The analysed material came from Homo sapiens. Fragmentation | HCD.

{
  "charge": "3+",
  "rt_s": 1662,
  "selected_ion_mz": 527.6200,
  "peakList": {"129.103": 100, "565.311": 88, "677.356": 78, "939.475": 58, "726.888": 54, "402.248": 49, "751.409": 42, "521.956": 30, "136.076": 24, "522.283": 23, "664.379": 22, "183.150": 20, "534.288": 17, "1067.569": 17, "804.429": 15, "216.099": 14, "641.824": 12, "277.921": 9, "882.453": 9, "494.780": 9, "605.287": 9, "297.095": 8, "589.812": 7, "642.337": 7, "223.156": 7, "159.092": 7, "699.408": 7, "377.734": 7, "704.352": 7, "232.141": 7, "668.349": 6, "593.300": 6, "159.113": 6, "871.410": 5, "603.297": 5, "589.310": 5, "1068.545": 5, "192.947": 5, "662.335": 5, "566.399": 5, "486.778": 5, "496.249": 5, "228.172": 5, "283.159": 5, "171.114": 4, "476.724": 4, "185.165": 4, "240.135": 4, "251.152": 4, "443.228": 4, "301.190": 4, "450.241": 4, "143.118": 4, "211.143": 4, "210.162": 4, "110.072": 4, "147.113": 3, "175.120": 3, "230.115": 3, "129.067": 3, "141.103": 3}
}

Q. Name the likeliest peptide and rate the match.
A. KVASQKGMSVYGLGR
Match probability: 90%

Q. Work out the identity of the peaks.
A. 136.076 -> Y immonium, 141.103 -> b3-H2O 2+, 143.118 -> int VA-CO, 171.114 -> int VA, 175.120 -> y1, 210.162 -> b2-H2O, 211.143 -> b2-NH3, 216.099 -> int SQ, 228.172 -> b2, 232.141 -> y2, 283.159 -> y5 2+, 402.248 -> y4, 450.241 -> b9-H2O 2+, 534.288 -> y10 2+, 565.311 -> y5, 589.310 -> y11-H2O 2+, 589.812 -> y11-H2O 2+ 13C, 664.379 -> y6, 668.349 -> y13-H2O 2+, 677.356 -> y13 2+, 726.888 -> y14 2+, 751.409 -> y7, 882.453 -> y8, 939.475 -> y9, 1067.569 -> y10